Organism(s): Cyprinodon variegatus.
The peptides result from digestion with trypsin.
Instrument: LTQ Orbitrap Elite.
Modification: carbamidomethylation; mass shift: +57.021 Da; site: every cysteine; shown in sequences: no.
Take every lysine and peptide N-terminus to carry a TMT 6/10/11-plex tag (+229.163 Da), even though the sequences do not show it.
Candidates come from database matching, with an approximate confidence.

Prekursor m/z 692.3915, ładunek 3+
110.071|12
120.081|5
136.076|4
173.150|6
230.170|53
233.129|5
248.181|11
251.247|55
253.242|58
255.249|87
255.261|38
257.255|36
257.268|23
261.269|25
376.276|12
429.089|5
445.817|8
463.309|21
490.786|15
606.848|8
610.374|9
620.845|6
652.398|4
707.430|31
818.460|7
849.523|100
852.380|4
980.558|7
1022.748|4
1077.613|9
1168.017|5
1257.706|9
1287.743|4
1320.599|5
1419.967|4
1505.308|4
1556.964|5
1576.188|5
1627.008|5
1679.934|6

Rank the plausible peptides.
1. FKDMPYQPFSK | very high, 99%

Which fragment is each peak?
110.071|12 n/a
120.081|5 F immonium
136.076|4 Y immonium
173.150|6 n/a
230.170|53 cleaved tag
233.129|5 n/a
248.181|11 n/a
251.247|55 n/a
253.242|58 n/a
255.249|87 n/a
255.261|38 n/a
257.255|36 n/a
257.268|23 n/a
261.269|25 n/a
376.276|12 y1
429.089|5 n/a
445.817|8 n/a
463.309|21 y2
490.786|15 b4^2
606.848|8 n/a
610.374|9 y3
620.845|6 b6^2
652.398|4 n/a
707.430|31 y4
818.460|7 y5-NH3
849.523|100 b3
852.380|4 n/a
980.558|7 b4
1022.748|4 n/a
1077.613|9 b5
1168.017|5 n/a
1257.706|9 n/a
1287.743|4 n/a
1320.599|5 n/a
1419.967|4 n/a
1505.308|4 n/a
1556.964|5 n/a
1576.188|5 n/a
1627.008|5 n/a
1679.934|6 n/a

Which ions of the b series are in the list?
b3, b4, b5 and b6.

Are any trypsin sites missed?
1 in total, after K2.

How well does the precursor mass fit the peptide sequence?
With a calculated m/z of 692.3916, the error comes to -0.2 ppm.

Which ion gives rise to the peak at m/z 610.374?
The peak at m/z 610.374 is assigned to y3, which represents the last 3 residues (FSK), charge 1+.